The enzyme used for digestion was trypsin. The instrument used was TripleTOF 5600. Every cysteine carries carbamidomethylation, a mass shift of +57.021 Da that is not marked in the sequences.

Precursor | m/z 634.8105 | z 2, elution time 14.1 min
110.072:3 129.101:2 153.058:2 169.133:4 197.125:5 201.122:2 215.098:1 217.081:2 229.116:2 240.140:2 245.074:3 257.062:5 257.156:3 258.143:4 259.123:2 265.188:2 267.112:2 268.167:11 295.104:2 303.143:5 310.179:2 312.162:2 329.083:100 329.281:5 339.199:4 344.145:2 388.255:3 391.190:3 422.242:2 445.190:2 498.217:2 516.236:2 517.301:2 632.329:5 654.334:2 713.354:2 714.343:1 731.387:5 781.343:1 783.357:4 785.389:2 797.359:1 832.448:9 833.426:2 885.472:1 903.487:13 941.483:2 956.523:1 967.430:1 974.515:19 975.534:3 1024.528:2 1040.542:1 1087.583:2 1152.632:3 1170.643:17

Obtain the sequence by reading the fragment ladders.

The 2+ precursor at m/z 634.8105 corresponds to a neutral mass of 1267.606 Da.

With water plus a proton (19.018) as the starting point, the y ladder from the C-terminus reads:
y ion 388.255: +369.237 = residues left unassigned
y ion 517.301: +129.046 = E
y ion 632.329: +115.028 = D
y ion 731.387: +99.058 = V
y ion 832.448: +101.061 = T
y ion 903.487: +71.039 = A
y ion 974.515: +71.028 = A
y ion 1087.583: +113.068 = L/I
MH+ - last y ion: 181.03 = T(+79.97)

Sequence with mass gaps: T(+79.97)LAATVDE<gap 369.237>. Leu and Ile weigh the same, so both are written L.

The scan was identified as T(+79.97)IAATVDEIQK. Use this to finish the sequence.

- IQK: calculated 369.238, observed 369.237
The peptide's calculated mass is 1267.606 Da.

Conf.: confident, 99%
Marked peaks:
129.101  y1-H2O+
197.125  b2-H3PO4+
258.143  y2-NH3+
267.112  a2+
268.167  b3-H3PO4+
295.104  b2+
339.199  b4-H3PO4+
344.145  VDE internal
388.255  y3+
445.190  TVDE internal
517.301  y4+
632.329  y5+
654.334  b7-H3PO4+
731.387  y6+
832.448  y7+
885.472  y8-H2O+
903.487  y8+
956.523  y9-H2O+
974.515  y9+
1024.528  b10-H3PO4+
1087.583  y10+